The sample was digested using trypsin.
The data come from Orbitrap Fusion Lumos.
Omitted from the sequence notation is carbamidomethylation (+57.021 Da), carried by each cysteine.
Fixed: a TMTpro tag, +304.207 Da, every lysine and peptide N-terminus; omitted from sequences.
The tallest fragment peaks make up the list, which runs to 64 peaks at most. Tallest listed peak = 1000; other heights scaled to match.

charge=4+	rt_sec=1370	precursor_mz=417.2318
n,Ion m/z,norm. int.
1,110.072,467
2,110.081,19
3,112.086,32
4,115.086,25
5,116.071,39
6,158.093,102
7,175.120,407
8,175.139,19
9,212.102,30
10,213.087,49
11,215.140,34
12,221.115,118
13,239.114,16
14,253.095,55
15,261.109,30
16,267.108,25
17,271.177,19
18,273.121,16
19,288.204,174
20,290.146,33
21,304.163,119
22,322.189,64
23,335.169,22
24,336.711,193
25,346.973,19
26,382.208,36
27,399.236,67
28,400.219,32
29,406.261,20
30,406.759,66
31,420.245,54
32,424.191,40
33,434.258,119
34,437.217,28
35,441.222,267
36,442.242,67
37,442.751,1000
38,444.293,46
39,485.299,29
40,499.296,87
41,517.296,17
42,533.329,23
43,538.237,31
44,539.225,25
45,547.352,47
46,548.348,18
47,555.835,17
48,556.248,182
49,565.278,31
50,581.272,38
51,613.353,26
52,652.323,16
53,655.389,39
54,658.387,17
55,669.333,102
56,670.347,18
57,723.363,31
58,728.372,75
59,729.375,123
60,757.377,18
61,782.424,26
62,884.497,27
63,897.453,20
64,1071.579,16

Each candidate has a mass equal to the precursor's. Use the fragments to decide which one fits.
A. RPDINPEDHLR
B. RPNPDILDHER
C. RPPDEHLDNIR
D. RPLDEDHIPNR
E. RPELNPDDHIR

B - RPNPDILDHER. Matched b and y ion counts: 5 for A, 15 for B, 2 for C, 2 for D and 2 for E.

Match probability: 0.99
Marked peaks: 175.120 y1, 304.163 y2, 441.222 y3, 221.115 y3(2+), 556.248 y4, 669.333 y5, 335.169 y5(2+), 782.424 y6, 897.453 y7, 336.711 b3(2+), 884.497 b5, 442.751 b5(2+), 499.296 b6(2+), 555.835 b7(2+), 613.353 b8(2+), 158.093 y1-NH3, 424.191 y3-NH3, 538.237 y4-H2O, 539.225 y4-NH3, 271.177 b2-NH3(2+), 655.389 b3-NH3, 212.102 int. PN, 213.087 int. PD, 239.114 int. HE-CO, 253.095 int. DH, 267.108 int. HE, 110.072 imm(H), 112.086 imm(R-NH3)